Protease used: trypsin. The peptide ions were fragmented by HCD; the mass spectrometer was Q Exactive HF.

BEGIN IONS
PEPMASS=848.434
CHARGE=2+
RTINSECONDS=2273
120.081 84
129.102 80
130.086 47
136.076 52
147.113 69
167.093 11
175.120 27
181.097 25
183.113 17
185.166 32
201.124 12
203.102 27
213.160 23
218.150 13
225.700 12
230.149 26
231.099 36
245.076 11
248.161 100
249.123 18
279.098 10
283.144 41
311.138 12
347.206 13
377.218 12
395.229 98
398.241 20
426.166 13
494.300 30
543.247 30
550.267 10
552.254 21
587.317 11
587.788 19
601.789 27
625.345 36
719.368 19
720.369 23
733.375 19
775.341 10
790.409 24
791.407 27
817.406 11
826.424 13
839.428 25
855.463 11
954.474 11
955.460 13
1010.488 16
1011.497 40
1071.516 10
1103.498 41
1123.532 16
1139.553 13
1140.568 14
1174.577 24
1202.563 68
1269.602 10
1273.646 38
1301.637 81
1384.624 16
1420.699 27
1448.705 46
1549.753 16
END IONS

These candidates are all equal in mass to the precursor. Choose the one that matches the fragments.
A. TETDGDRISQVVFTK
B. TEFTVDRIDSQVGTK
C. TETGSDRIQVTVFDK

A, namely TETDGDRISQVVFTK.

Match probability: 0.99
Matched peaks: imm F 120.081, y1-H2O 129.102, y1-NH3 130.086, y1 147.113, internal IS-H2O 183.113, internal IS 201.124, a2 203.102, y2-H2O 230.149, b2 231.099, y2 248.161, internal FT 249.123, y3-H2O 377.218, y3 395.229, y4 494.300, b10-H2O(2+) 543.247, b10(2+) 552.254, b11(2+) 601.789, y11(2+) 625.345, precursor-H2O(2+) 839.428, b10 1103.498, a11 1174.577, b11 1202.563, a12 1273.646, b12 1301.637, b13 1448.705, b14 1549.753